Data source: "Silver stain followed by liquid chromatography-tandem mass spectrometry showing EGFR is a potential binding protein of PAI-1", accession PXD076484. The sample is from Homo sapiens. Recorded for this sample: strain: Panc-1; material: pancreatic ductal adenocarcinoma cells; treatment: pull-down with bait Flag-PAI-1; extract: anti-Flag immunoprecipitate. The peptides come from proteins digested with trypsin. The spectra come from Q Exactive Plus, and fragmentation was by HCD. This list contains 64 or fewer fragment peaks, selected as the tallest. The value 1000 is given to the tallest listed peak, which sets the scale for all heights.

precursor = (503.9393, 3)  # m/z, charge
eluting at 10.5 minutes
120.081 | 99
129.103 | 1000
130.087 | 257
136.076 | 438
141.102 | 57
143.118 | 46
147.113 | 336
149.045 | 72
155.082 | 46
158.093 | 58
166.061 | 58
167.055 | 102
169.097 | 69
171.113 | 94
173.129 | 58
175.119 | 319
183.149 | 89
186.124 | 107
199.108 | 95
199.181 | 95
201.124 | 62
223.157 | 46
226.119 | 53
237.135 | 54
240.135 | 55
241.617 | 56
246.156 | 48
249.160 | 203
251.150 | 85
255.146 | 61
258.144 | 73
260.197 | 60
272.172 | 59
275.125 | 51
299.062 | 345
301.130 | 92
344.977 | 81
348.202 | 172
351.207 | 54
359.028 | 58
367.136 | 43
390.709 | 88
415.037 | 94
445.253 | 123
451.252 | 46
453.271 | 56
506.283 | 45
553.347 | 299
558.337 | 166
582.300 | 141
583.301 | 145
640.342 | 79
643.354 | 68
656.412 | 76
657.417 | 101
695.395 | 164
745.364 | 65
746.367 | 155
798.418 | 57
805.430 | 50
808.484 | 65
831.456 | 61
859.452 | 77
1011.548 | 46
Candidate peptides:
1. YIYHKHDPALPR	good, 90%
Modified residues: none
Formula: C71H104N20O17
Bonds covered: 4 of 11
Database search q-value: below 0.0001
Taxon: Homo sapiens
Residues the ladder does not order: Y1-K5, H6-D7, P8-L10
Explained peaks: 136.076 is imm(Y) | 158.093 is y1-17 | 175.119 is y1 | 249.160 is a2 | 255.146 is y2-17 | 272.172 is y2 | 553.347 is y5 | 805.430 is y7